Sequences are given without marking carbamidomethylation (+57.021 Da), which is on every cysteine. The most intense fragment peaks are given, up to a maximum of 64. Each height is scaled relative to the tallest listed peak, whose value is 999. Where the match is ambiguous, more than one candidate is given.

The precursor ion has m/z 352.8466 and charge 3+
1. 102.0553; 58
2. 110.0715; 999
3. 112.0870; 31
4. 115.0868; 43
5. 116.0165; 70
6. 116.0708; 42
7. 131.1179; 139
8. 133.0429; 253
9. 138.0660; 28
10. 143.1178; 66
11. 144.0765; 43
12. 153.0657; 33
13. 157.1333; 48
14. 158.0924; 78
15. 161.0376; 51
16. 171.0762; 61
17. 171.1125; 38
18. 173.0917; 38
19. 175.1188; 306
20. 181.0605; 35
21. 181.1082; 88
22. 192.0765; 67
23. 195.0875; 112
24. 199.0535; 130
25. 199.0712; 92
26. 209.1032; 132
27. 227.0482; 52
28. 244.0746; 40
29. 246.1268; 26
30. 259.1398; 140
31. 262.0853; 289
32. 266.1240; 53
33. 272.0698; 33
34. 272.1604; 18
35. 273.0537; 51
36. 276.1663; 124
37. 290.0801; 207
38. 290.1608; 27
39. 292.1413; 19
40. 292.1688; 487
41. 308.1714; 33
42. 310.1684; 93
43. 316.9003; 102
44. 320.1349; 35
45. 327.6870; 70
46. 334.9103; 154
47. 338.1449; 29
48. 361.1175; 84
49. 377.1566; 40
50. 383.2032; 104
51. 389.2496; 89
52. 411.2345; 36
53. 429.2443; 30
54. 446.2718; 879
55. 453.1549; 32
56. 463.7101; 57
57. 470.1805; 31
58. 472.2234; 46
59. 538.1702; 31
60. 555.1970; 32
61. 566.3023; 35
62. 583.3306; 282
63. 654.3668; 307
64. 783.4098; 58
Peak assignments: 175.12 (y1 +R) | 276.17 (y2 +T) | 389.25 (y3 +I) | 446.27 (y4 +G) | 583.33 (y5 +H) | 292.17 (y5 2+) | 654.37 (y6 +A) | 327.69 (y6 2+) | 783.41 (y7 +E) | 472.22 (y8 2+ +C) | 158.09 (y1-NH3) | 259.14 (y2-NH3) | 429.24 (y4-NH3) | 566.30 (y5-NH3) | 383.20 (y7-H2O 2+) | 463.71 (y8-NH3 2+) | 246.13 (a2) | 143.12 (internal-GI-CO) | 171.11 (internal-GI) | 181.11 (internal-AH-CO) | 195.09 (internal-HG) | 209.10 (internal-AH) | 262.09 (internal-CE-CO) | 266.12 (internal-AHG) | 272.07 (internal-CE-H2O) | 272.16 (internal-GIT) | 290.08 (internal-CE) | 308.17 (internal-HGI) | 320.13 (internal-EAH-H2O) | 338.14 (internal-EAH) | 361.12 (internal-CEA) | 102.06 (E immonium) | 110.07 (H immonium) | 112.09 (R-NH3 immonium) | 133.04 (C(cam) immonium)
ID: LCEAHGITR
How sure: confident
Modifications: only the fixed ones
Formula: C43H73N15O14S
Error: -0.2 ppm
Intensity explained: 77%
Backbone bonds with an ion: 8 of 8
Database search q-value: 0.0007

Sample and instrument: The biological source of the sample is Rattus norvegicus. Recorded for this sample: method: nanoLC-MS/MS, data-dependent acquisition, label-free. Protease for the digest: trypsin.